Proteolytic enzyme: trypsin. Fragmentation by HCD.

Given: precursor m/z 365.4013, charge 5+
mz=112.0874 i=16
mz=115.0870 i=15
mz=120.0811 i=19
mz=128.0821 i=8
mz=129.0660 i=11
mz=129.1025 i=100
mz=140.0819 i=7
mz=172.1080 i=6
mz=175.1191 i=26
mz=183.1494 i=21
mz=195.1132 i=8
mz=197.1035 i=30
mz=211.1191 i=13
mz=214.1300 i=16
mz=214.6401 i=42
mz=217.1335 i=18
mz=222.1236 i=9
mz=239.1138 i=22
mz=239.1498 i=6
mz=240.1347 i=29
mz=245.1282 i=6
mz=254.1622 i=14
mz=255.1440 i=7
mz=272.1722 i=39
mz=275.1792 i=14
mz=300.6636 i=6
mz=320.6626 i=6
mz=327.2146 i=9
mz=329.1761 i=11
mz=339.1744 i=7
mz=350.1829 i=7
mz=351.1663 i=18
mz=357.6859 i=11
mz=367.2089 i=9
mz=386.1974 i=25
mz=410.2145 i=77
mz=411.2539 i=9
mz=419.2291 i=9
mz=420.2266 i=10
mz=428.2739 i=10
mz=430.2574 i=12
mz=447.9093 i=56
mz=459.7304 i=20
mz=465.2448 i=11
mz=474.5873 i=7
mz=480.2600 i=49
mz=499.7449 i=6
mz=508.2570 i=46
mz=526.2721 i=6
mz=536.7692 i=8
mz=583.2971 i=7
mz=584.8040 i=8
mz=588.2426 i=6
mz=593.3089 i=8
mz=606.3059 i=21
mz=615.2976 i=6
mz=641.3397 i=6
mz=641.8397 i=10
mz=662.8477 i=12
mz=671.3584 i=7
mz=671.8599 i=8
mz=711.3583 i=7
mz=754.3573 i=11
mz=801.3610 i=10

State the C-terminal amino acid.
The residue is arginine (R).

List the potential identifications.
QQKPLGRPFGGGGDRPR
Confidence: firm

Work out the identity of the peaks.
y1 at 175.12, y2 at 272.17, y3 at 428.27, y3^2 at 214.64, y5^2 at 300.66, y6^2 at 329.18, y7^2 at 357.69, y8^2 at 386.20, y9^2 at 459.73, y10^2 at 508.26, y10^3 at 339.17, y12^3 at 410.21, y13^2 at 671.36, y13^3 at 447.91, y14^3 at 480.26, y2-18 at 254.16, y2-17 at 255.14, y4-17 at 526.27, y5-17 at 583.30, y6-17^2 at 320.66, y8-17 at 754.36, y10-17^2 at 499.74, y12-17^2 at 606.31, y13-17^2 at 662.85, b2-18 at 239.11, b3-18 at 367.21, b4-17 at 465.24, internal GR at 214.13, internal PF-28 at 217.13, internal PF at 245.13, internal LGR at 327.21, imm(R-17) at 112.09, imm(F) at 120.08, y13^2 M+1 at 671.86

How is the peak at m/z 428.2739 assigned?
Ion: y3. m/z: 428.2739. Corresponds to the last 3 residues (RPR), charge 1+.